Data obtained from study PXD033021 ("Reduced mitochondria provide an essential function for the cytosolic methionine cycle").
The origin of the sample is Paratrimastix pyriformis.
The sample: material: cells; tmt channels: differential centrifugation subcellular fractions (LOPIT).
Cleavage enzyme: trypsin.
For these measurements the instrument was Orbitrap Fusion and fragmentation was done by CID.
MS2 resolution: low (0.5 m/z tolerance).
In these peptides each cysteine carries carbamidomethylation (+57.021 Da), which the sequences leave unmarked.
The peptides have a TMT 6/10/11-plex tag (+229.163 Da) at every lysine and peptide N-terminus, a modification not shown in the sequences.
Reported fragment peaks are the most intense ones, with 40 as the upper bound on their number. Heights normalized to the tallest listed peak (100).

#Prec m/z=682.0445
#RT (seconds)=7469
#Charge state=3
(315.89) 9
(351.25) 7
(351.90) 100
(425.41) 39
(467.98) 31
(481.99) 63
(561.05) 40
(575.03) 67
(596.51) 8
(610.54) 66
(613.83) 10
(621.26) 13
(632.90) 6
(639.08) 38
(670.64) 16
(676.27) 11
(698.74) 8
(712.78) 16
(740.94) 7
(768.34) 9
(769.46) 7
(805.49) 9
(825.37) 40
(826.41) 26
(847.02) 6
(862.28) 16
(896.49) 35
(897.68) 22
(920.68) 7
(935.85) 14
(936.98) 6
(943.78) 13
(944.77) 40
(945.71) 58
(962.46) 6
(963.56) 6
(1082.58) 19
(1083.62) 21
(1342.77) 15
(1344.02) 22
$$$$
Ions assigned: y5 = 621.26; y6 = 768.34; y7 = 825.37; y8 = 896.49; y9 = 1082.58; y11 = 1342.77; b2++ = 351.90; b3++ = 425.41; b4 = 962.46; b4++ = 481.99; b5++ = 575.03; b6++ = 610.54; b7++ = 639.08; b8++ = 712.78; b9++ = 740.94; b11++ = 862.28; b12++ = 935.85; b4-H2O = 944.77; b4-NH3 = 945.71; p-H2O+++ = 676.27; y7 isotope = 826.41; y8 isotope = 897.68
Top candidate: KDFLWAGFGQNFR 99%
Modified residues: only the fixed ones | Chemical formula: C92[13C]8H144N22[15N]2O22 | Calculated mass: 2043.1096 Da | Mass error: +1.0 ppm | Bond coverage: 10 of 12 | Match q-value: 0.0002 | Protein match: phosphoenolpyruvate carboxykinase (GTP) (PAPYR_1883, A0ABQ8UUK3) | Species: Paratrimastix pyriformis | Order taken from the database: K1-D2, Q10-N11